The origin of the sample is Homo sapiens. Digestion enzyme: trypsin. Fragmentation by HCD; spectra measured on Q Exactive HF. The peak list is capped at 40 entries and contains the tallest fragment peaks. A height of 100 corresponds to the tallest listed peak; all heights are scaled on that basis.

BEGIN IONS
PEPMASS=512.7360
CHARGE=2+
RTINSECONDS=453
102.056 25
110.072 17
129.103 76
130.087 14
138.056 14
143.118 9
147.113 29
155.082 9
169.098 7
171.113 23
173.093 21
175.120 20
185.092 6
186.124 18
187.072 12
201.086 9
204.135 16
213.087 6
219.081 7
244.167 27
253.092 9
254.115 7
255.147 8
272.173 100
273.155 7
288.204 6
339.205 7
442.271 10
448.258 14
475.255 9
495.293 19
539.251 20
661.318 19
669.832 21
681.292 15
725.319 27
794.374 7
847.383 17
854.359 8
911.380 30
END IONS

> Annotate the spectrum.
129.103 [y1-H2O], 911.380 [y9], 147.113 [y1], 725.319 [y7], 102.056 [Imm-E], 171.113 [b2], 539.251 [y5], 661.318 [y7-CH4SO], 847.383 [y9-CH4SO], 130.087 [y1-NH3], 475.255 [y5-CH4SO], 143.118 [a2], 854.359 [y8]

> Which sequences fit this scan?
LGEGEGSM[Oxidation]TK (99%)

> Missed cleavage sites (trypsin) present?
Count: 0.